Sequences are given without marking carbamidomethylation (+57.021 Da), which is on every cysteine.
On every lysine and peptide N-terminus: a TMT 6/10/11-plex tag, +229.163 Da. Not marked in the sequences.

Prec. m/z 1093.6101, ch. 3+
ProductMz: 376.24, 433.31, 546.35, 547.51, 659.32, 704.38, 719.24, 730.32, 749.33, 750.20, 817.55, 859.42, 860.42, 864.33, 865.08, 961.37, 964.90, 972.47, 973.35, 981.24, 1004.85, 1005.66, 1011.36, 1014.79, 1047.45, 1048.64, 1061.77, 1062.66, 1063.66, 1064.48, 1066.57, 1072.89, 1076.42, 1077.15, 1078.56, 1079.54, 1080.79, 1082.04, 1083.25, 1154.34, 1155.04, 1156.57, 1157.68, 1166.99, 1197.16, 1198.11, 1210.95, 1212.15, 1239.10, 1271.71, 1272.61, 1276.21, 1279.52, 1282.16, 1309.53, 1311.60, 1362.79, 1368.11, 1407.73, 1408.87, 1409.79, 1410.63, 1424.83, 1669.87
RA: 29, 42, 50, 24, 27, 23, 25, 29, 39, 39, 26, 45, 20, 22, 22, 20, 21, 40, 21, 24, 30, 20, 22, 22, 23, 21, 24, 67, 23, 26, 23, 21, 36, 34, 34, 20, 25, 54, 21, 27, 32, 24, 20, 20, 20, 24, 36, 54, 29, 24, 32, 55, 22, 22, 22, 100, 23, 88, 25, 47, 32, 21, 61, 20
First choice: NYLVQTEEQYIFIHDALLEAILGK (confidence 99%)
Mods: only the fixed ones | Formula: C147[13C]8H242N32[15N]2O43 | Monoisotopic mass: 3277.8004 Da | Matched intensity: 31% | Bond coverage: 11 of 23 | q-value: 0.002 | Protein: Receptor-type tyrosine-protein phosphatase gamma (PTPRG, P23470) | Location: 1100-1123 | Species: Homo sapiens | Observed mass: 3277.808 Da | Order taken from the database: N1-V4, Q5-I13, A16-L17
What each peak is: 376.24 y1, 433.31 y2, 546.35 y3, 547.51 y3 M+1, 659.32 y4, 719.24 b4, 730.32 y5, 859.42 y6, 860.42 y6 M+1, 972.47 y7, 973.35 y7 M+1, 1004.85 b14^2+, 1061.77 b15^2+, 1154.34 b17^2+, 1156.57 y9, 1157.68 y9 M+1, 1210.95 b18^2+, 1271.71 y10, 1408.87 y11, 1409.79 y11 M+1

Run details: The sample analysed here came from Homo sapiens. Digestion enzyme: trypsin. The spectra were recorded with CID fragmentation. Fragments were measured at unit resolution, so match them within 0.5 m/z.